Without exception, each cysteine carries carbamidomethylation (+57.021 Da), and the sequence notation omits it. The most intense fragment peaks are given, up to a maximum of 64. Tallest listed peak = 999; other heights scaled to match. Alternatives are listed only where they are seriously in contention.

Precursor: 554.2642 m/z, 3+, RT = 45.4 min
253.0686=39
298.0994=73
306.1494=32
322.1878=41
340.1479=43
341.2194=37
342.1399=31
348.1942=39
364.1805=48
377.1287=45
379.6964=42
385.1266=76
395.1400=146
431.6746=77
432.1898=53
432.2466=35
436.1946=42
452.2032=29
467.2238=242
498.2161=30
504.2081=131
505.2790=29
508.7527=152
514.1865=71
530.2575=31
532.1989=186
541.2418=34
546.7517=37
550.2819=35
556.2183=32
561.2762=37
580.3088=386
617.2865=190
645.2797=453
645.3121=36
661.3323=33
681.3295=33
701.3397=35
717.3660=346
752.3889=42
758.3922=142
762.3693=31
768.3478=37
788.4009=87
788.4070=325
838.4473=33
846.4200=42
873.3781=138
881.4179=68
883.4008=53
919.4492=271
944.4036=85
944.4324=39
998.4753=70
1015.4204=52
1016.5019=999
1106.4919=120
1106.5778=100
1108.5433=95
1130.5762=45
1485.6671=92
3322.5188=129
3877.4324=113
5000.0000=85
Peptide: HCSFLPMAHLYER (confidence 0.50) / HCSFLPMAHIYER (confidence 0.50)
I/L variants: identical fragment masses.
Observed mass: 1659.771 Da
Peaks accounted for under the best match: 298.0994 -> b_2 | 322.1878 -> int(AHL) | 348.1942 -> int(SFL) | 377.1287 -> int(CSF-H2O) | 385.1266 -> b_3 | 395.1400 -> int(CSF) | 467.2238 -> y_3 | 508.7527 -> y_8 2+ | 514.1865 -> b_4-H2O | 532.1989 -> b_4 | 541.2418 -> b_9 2+ | 550.2819 -> int(PMAHL) | 580.3088 -> y_4 | 617.2865 -> a_5 | 645.2797 -> b_5 | 717.3660 -> y_5 | 762.3693 -> y_12 2+ | 788.4070 -> y_6 | 873.3781 -> b_7 | 919.4492 -> y_7 | 944.4036 -> b_8 | 998.4753 -> y_8-H2O | 1016.5019 -> y_8

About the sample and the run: The biological source of the sample is Adineta vaga. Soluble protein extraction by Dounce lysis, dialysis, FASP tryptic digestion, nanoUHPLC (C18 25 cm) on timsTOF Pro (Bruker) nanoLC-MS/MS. Sample details: material: whole animal soluble protein extract. Digestion enzyme: trypsin. Mass spectrometer: timsTOF Pro.